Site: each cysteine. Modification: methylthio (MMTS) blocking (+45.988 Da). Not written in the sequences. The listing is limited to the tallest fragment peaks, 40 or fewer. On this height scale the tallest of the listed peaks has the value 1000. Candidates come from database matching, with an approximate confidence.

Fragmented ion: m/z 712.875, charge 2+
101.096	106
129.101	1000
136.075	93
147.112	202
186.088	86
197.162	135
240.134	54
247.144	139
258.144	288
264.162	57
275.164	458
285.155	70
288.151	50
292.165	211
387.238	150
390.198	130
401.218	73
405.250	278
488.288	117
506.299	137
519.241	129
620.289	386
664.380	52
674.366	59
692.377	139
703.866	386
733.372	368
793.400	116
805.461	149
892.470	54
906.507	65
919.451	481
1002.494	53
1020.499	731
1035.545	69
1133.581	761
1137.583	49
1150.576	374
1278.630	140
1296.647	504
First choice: KYLTWLTEDQK
Confidence: 99%
Explained intensity: 85%; Backbone bonds with an ion: 10 of 10; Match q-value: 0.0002; Taxon: Heligmosomoides polygyrus; Precursor neutral mass: 1423.735 Da
Peak identities: y1-H2O at 129.10, imm. Y at 136.08, y1 at 147.11, y2-NH3 at 258.14, b2 at 292.17, b3-H2O at 387.24, y3 at 390.20, int LTW at 401.22, b3 at 405.25, b4-H2O at 488.29, b4 at 506.30, y4 at 519.24, y5 at 620.29, a5 at 664.38, b5-H2O at 674.37, b5 at 692.38, prec-H2O 2+ at 703.87, y6 at 733.37, b6 at 805.46, b7 at 906.51, y7 at 919.45, y8-H2O at 1002.49, y8 at 1020.50, b8 at 1035.55, y9 at 1133.58, b9 at 1150.58, b10 at 1278.63, y10 at 1296.65

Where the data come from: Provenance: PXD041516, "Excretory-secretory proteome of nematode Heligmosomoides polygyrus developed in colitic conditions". This sample is of Heligmosomoides polygyrus bakeri origin. L4 larvae collected 6 days post infection, cultured in vitro by sex; excretory-secretory proteins trypsin digested; LC-MS/MS on LTQ Orbitrap Elite (HCD); Mascot search against NCBInr Nematoda. Sample conditions: material: excretory-secretory products; time: L4 stage (6 days post infection). The digest was prepared with trypsin. The peptides were measured on LTQ Orbitrap Elite.